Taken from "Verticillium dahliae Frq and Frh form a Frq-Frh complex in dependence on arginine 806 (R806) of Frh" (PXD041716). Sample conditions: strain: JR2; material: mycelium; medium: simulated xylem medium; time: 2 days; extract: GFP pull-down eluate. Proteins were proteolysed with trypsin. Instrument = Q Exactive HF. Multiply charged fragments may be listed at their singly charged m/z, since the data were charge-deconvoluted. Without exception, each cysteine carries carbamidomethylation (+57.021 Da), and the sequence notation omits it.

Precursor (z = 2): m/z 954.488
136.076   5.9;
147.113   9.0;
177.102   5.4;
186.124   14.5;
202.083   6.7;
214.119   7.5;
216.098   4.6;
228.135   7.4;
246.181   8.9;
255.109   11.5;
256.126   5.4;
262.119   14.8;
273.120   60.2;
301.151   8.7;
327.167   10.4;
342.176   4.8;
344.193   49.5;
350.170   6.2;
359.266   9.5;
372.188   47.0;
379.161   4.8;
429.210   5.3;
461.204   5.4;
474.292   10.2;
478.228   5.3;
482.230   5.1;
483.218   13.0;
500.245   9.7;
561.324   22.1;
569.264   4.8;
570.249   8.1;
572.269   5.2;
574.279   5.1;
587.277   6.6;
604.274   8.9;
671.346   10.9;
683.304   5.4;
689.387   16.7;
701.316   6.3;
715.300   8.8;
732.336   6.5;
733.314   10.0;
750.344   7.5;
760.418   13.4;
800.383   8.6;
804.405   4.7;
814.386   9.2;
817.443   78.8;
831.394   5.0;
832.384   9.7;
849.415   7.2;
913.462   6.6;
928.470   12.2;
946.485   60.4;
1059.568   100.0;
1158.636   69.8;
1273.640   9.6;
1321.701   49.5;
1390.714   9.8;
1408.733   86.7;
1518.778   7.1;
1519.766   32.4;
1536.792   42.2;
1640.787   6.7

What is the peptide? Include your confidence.
ASNVQSYVLEGAQSDLVK
Est. probability: 99%
Runners-up: none

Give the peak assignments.
136.076 Imm-Y; 147.113 y1; 186.124 internal-NV-CO; 202.083 internal-SN; 214.119 internal-NV; 216.098 internal-QS; 228.135 internal-VQ; 246.181 y2; 255.109 b3-H2O; 273.120 b3; 301.151 internal-SNV; 342.176 internal-NVQ; 344.193 a4; 350.170 internal-SYV; 359.266 y3; 372.188 b4; 379.161 internal-QSY; 429.210 internal-SNVQ; 474.292 y4; 478.228 internal-VQSY; 483.218 b5-NH3; 500.245 b5; 561.324 y5; 569.264 b6-H2O; 570.249 b6-NH3; 587.277 b6; 689.387 y6; 732.336 b7-H2O; 733.314 b7-NH3; 750.344 b7; 760.418 y7; 817.443 y8; 831.394 b8-H2O; 832.384 b8-NH3; 849.415 b8; 928.470 y9-H2O; 946.485 y9; 1059.568 y10; 1158.636 y11; 1321.701 y12; 1390.714 y13-H2O; 1408.733 y13; 1518.778 y14-H2O; 1519.766 y14-NH3; 1536.792 y14

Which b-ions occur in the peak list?
b3, b4, b5, b6, b7 and b8.